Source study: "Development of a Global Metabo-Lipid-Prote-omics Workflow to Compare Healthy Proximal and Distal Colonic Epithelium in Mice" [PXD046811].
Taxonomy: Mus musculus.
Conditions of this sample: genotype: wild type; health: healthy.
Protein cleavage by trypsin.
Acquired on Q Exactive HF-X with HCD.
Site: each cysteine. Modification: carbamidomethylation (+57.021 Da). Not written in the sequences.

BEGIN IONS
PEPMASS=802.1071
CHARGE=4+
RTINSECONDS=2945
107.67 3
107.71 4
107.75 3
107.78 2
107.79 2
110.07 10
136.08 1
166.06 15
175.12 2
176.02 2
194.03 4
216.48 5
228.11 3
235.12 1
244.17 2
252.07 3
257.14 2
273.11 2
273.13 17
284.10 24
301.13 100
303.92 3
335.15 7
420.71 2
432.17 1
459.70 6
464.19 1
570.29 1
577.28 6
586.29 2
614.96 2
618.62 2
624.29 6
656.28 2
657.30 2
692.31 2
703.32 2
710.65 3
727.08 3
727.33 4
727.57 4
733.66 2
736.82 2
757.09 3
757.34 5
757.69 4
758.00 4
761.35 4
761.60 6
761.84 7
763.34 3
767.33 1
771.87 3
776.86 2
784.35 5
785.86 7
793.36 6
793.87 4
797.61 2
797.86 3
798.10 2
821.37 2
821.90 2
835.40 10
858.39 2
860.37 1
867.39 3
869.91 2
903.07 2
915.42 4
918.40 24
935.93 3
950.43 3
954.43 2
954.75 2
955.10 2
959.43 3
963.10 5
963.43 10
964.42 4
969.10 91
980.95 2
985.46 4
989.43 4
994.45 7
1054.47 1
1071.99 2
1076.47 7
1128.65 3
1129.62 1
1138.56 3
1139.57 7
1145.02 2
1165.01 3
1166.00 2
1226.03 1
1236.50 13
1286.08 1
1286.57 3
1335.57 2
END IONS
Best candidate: YHPTKENGGDRETFTHVCSAPEDIECR
Reliability: near certain, 99%
Mods: only the fixed ones; Error: +0.1 ppm; Bond coverage: 14 of 26; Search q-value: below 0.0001; Source protein: Mucin-2 (Muc2, Q80Z19); Residues: 1307-1333; Protein's organism: Mus musculus; Measured neutral mass: 3204.399 Da; Order not fixed by the main ion series: Y1-H2, P3-T4, E6-T15, P21-E22
Fragment annotation: {"301.13": "b2", "969.10": "y25+++", "918.40": "y7", "273.13": "a2", "1236.50": "y10", "110.07": "Imm-H", "1076.47": "y9", "335.15": "y2", "577.28": "y4", "624.29": "b16+++", "459.70": "y7++", "727.33": "y25++++ iso1", "989.43": "y8", "985.46": "b17++", "867.39": "b15++", "797.86": "prec-NH3++++", "710.65": "b18+++", "935.93": "b16++", "727.08": "y25++++", "763.34": "b20+++", "1335.57": "y11", "798.10": "prec-NH3++++ iso1", "657.30": "b17+++", "692.31": "y5", "903.07": "y23+++", "175.12": "y1", "736.82": "y12++", "858.39": "b15-H2O++", "797.61": "prec-H2O++++", "570.29": "internal PTKEN", "860.37": "y22+++", "235.12": "internal HP", "136.08": "Imm-Y", "464.19": "y3"}